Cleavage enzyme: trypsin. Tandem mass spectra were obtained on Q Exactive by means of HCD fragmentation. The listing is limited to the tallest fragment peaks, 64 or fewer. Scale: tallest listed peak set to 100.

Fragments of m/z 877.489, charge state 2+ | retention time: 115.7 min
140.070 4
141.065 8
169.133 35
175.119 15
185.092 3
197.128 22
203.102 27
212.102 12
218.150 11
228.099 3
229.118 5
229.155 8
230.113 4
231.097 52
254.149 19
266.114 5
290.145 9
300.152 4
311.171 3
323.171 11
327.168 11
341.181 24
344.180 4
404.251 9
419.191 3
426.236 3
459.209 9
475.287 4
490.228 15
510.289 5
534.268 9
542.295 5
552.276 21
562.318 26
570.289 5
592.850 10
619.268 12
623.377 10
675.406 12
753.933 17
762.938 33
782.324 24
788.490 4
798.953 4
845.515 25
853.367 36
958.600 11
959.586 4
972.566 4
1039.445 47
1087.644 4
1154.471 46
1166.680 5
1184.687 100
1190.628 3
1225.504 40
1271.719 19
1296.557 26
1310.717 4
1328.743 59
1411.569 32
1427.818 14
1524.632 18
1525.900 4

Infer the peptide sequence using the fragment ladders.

Converting the precursor at m/z 877.489 (2+) to neutral mass gives 1752.963 Da.

The y series is read from the C-terminus and starts from water plus a proton (19.018):
y2 218.150: +199.132 = tentatively A + K, order unknown
y4 404.251: +186.101 = tentatively S + V, order unknown
y5 475.287: +71.036 = A
y6 562.318: +87.031 = S
y7 675.406: +113.088 = L/I
y8 788.490: +113.084 = L/I
y9 845.515: +57.025 = G
y10 958.600: +113.085 = L/I
y11 1087.644: +129.044 = E
y12 1184.687: +97.043 = P
y13 1271.719: +87.032 = S
y14 1328.743: +57.024 = G
y15 1427.818: +99.075 = V
The gap from the last y ion to the whole peptide (MH+) is 326.15, which corresponds to a gap (residues unknown)

Starting from a proton (1.007), the b series reads from the N-terminus:
b ion 230.113: +229.106 = tentatively Q + T, order unknown
b ion 327.168: +97.055 = P
b ion 426.236: +99.068 = V
b ion 570.289: +144.053 = tentatively G + S, order unknown

What the steps support is [gap 229.106]PVGSPELGLLSA[gap 186.101][gap 199.132]; they leave the rest open. Each L may be isoleucine.

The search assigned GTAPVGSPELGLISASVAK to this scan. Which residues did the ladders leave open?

229.106 Da is GTA, whose residues add up to 229.106.
186.101 Da is SV, whose residues add up to 186.100.
199.132 Da is AK, whose residues add up to 199.132.
Total: 1752.962 Da calculated, 1752.963 Da from the precursor.

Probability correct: 0.99
Marked peaks: 141.065 b(2)-18; 169.133 internal-PV-28; 185.092 internal-SP; 197.128 internal-PV; 212.102 b(3)-18; 218.150 y(2); 230.113 b(3); 254.149 internal-PVG; 327.168 b(4); 341.181 internal-PVGS; 404.251 y(4); 426.236 b(5); 475.287 y(5); 542.295 a(7); 552.276 b(7)-18; 562.318 y(6); 570.289 b(7); 592.850 y(12)^2+; 623.377 internal-PELGLI; 675.406 y(7); 753.933 y(16)-18^2+; 762.938 y(16)^2+; 788.490 y(8); 845.515 y(9); 958.600 y(10); 1087.644 y(11); 1166.680 y(12)-18; 1184.687 y(12); 1271.719 y(13); 1310.717 y(14)-18; 1328.743 y(14); 1427.818 y(15)